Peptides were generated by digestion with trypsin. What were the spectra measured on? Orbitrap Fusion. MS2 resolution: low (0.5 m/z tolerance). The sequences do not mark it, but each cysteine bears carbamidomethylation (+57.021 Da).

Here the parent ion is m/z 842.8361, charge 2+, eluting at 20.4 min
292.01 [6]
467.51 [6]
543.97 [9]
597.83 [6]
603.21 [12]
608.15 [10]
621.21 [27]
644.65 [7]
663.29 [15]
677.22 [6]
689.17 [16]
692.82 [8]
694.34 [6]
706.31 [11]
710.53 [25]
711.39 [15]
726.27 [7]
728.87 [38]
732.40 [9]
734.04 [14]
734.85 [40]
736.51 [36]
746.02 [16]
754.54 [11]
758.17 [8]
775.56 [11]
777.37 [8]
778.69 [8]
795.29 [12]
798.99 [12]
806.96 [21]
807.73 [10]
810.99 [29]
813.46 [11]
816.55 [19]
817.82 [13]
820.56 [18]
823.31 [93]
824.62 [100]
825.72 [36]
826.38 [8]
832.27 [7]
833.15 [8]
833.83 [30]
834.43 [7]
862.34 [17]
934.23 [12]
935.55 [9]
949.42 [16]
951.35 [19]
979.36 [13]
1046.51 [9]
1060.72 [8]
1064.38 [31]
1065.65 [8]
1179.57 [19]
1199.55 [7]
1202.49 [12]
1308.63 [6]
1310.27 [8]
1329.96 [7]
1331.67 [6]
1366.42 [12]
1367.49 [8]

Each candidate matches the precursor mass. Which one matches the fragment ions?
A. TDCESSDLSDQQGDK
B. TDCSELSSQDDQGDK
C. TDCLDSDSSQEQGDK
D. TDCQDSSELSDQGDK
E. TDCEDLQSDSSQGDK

It's E: TDCEDLQSDSSQGDK. How many b and y ions does each candidate match? 6 for A, 6 for B, 5 for C, 4 for D and 12 for E.

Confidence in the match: firm, 99%
Annotation:
ion	m/z
y(7)	736.51
y(8) +S	823.31
y(9) +Q	951.35
y(11) +DL	1179.57
y(12) +E	1308.63
y(13)++ +C	734.85
b(6)	734.04
b(7) +Q	862.34
b(8) +S	949.42
b(12)	1366.42
b(5)-H2O	603.21
a(6)	706.31
b(5) or y(6)	621.21
y(10)-H2O or b(9)-H2O	1046.51
y(10) or b(9)	1064.38
precursor-H2O++	833.83
b(12) isotope	1367.49